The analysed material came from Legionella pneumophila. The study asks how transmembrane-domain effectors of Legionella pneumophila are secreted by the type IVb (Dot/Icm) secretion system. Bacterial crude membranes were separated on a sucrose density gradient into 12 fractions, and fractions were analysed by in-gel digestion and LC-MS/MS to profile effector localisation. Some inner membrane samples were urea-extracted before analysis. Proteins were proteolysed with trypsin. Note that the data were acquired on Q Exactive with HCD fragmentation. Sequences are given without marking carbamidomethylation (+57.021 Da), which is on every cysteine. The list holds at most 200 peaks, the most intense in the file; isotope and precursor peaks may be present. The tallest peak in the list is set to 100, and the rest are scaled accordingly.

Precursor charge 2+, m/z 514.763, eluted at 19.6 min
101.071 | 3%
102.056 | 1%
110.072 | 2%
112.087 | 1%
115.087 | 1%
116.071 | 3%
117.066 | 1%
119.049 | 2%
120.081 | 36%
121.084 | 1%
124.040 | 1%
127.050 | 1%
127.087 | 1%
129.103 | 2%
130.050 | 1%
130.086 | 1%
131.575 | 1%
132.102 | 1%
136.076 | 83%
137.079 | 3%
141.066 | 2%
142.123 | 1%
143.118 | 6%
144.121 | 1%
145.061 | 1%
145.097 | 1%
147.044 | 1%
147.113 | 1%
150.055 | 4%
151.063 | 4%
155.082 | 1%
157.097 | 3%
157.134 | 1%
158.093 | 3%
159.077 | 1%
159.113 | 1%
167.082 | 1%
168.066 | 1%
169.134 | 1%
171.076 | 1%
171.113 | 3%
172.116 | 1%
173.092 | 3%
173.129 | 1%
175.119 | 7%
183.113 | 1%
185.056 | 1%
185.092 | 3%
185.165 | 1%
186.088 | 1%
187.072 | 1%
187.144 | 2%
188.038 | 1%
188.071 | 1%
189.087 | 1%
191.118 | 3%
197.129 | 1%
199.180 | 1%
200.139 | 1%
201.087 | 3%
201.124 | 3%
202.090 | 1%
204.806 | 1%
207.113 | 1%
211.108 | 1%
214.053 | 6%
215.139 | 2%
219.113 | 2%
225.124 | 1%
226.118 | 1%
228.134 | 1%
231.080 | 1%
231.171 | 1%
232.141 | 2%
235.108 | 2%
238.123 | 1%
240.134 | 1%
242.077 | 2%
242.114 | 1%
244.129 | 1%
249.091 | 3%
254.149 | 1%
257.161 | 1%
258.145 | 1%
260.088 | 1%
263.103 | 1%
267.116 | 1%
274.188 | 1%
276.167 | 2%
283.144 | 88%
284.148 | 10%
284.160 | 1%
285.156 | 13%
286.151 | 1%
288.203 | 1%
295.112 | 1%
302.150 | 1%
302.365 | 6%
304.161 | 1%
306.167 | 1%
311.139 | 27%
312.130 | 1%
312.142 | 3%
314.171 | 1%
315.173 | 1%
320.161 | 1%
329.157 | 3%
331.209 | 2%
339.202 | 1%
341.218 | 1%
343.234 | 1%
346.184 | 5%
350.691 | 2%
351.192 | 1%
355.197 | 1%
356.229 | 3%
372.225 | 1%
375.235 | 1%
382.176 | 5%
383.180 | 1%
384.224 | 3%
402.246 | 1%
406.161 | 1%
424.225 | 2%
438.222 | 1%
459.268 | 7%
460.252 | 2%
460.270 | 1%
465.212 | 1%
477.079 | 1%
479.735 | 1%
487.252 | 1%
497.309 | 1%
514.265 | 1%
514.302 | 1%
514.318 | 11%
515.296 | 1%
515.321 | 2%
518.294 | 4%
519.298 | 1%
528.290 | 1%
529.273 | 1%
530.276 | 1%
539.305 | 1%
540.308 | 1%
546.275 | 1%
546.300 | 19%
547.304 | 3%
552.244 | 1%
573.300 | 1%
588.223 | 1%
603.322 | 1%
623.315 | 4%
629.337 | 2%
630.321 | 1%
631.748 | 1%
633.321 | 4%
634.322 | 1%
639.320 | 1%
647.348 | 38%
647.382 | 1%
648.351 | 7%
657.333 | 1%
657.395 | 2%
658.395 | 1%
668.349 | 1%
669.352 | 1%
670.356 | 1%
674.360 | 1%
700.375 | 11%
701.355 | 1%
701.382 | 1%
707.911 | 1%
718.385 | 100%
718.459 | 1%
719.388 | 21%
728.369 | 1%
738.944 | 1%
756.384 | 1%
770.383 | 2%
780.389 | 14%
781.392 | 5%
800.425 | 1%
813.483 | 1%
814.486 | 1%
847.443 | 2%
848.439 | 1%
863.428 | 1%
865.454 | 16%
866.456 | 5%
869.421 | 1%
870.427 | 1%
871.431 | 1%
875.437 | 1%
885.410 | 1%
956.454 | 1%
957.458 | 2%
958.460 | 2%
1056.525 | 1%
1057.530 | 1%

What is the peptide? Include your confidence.
YFATSINGR [99%]

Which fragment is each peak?
ion	m/z
y1	175.119
y2	232.141
y3	346.184
y4	459.268
y5	546.300
y6	647.348
y7	718.385
y8	865.454
b2	311.139
b3	382.176
y1-17	158.093
y3-17	329.157
y5-18	528.290
y5-17	529.273
y6-18	629.337
y6-17	630.321
y7-18	700.375
y7-17	701.355
y7-18(2+)	350.691
y8-18	847.443
y8-18(2+)	424.225
b4-18	465.212
b5-18	552.244
a2	283.144
internal-AT-28	145.097
internal-AT-18	155.082
internal-TS-18	171.076
internal-AT	173.092
internal-SI-28	173.129
internal-SI-18	183.113
internal-TS	189.087
internal-FA-28	191.118
internal-IN-28	200.139
internal-SI	201.124
internal-FA	219.113
internal-IN	228.134
internal-ING	285.156
internal-FAT-18	302.150
internal-FAT	320.161
R-17 immonium	112.087
F immonium	120.081
Y immonium	136.076
F immonium iso1	121.084
Y immonium iso1	137.079
a2 iso1	284.148
b2 iso1	312.142
y7-18(2+) iso1	351.192
b3 iso1	383.180
y4 iso1	460.270
y5 iso1	547.304
y6 iso1	648.351
y7-18 iso1	701.382
y7 iso1	719.388
y8 iso1	866.456

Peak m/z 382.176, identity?
m/z 382.176 is due to b3, that is, the first 3 residues (YFA), charge 1+.

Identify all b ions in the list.
b2 and b3.

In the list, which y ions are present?
y1, y2, y3, y4, y5, y6, y7 and y8.